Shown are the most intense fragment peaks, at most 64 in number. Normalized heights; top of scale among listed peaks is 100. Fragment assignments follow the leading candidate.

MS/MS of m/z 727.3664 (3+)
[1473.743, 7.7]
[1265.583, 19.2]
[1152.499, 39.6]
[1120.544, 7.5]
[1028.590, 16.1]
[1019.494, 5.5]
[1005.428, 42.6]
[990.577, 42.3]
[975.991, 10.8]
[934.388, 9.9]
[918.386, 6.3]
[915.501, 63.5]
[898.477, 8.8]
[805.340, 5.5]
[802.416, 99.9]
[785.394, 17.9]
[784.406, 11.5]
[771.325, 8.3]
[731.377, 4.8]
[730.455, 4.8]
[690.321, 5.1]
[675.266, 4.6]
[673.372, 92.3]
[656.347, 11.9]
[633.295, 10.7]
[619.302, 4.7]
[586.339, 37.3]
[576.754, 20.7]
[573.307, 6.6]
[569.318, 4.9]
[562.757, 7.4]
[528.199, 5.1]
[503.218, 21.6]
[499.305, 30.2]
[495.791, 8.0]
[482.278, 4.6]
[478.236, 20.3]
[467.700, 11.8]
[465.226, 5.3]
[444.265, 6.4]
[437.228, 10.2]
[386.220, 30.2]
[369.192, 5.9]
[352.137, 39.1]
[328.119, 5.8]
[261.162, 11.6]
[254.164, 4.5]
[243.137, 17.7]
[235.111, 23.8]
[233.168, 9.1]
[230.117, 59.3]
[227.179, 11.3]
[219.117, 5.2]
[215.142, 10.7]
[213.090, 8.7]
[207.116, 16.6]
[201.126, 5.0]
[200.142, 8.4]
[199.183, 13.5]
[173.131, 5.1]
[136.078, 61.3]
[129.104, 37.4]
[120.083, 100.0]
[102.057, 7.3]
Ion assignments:
102.057 → immonium E
120.083 → immonium F
136.078 → immonium Y
173.131 → int(SI-CO)
199.183 → int(LL-CO)
200.142 → int(AK)
201.126 → int(SI)
207.116 → a2
213.090 → y2-NH3
215.142 → int(LE-CO)
219.117 → int(AF)
227.179 → int(LL)
230.117 → y2
233.168 → int(FL-CO)
235.111 → b2
243.137 → int(LE)
254.164 → int(RP)
261.162 → int(FL)
328.119 → int(DPD)
369.192 → y3-NH3
386.220 → y3
444.265 → int(SSIR)
467.700 → b8^2
478.236 → b4
482.278 → y4-NH3
499.305 → y4
503.218 → b9^2
528.199 → int(PDDEA)
569.318 → y5-NH3
576.754 → b10^2
586.339 → y5
633.295 → b11^2
656.347 → y6-NH3
673.372 → y6
690.321 → b6
784.406 → y7-H2O
785.394 → y7-NH3
802.416 → y7
805.340 → b7
898.477 → y8-NH3
915.501 → y8
934.388 → b8
975.991 → b17^2
1005.428 → b9
1028.590 → y9
1152.499 → b10
1265.583 → b11
1473.743 → y13-NH3
Top candidate: YAKDPDDEAFLLESSIRPN - very high
Mods: none
Chemical formula: C96H146N24O34
Calculated monoisotopic mass: 2179.0433 Da
Precursor mass error: +15.6 ppm
Backbone bonds with an ion: 14 of 18
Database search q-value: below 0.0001
Measured neutral mass: 2179.077 Da
Another precursor seems to contribute: MGYIPYSAGGVVIK [z=2] - b3 352.137, b4 465.226, y8 730.455, y10 990.577

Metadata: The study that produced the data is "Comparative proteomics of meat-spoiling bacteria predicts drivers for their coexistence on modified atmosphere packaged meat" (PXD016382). The sample: material: bacterial cells; medium: meat simulation medium; time: exponential growth phase. Enzymatic digestion was performed using trypsin. Tandem mass spectra were obtained on Q Exactive HF-X by means of HCD fragmentation.